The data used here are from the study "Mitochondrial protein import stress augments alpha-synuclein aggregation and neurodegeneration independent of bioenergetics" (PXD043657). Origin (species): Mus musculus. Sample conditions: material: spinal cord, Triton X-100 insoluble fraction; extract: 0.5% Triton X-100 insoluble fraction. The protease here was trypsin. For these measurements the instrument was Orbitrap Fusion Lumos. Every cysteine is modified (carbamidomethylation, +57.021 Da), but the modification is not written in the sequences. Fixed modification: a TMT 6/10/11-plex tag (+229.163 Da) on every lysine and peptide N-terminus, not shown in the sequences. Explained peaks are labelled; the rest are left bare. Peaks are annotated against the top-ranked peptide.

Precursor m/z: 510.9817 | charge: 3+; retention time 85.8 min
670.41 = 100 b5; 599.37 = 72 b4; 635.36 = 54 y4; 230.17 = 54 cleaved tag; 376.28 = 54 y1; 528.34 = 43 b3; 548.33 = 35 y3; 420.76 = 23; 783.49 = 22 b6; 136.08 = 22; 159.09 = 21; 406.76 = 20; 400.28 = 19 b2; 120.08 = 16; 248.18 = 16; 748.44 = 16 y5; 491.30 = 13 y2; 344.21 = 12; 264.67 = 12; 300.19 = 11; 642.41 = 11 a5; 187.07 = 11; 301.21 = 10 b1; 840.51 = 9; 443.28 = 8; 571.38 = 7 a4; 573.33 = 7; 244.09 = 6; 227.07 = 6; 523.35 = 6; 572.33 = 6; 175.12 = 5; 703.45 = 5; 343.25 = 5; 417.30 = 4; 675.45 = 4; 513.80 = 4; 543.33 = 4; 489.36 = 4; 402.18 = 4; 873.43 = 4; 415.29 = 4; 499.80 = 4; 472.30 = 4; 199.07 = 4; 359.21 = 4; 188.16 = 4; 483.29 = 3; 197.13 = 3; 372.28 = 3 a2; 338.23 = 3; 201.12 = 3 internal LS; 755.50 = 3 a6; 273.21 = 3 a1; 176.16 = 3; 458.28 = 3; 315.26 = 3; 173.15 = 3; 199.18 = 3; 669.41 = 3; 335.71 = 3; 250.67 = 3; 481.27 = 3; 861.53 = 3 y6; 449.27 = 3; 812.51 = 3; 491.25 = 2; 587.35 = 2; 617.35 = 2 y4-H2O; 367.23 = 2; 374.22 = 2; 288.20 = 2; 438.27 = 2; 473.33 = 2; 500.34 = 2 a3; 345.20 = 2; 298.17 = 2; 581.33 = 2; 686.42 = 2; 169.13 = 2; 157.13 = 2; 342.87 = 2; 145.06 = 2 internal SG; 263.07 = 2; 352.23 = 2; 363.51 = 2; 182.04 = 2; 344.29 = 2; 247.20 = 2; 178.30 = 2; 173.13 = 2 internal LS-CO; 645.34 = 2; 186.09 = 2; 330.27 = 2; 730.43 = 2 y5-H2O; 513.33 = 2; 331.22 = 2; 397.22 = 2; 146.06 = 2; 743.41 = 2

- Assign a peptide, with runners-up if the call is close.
  1. AVQAAILSGDK - 99%

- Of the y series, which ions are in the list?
  y1, y2, y3, y4, y5 and y6.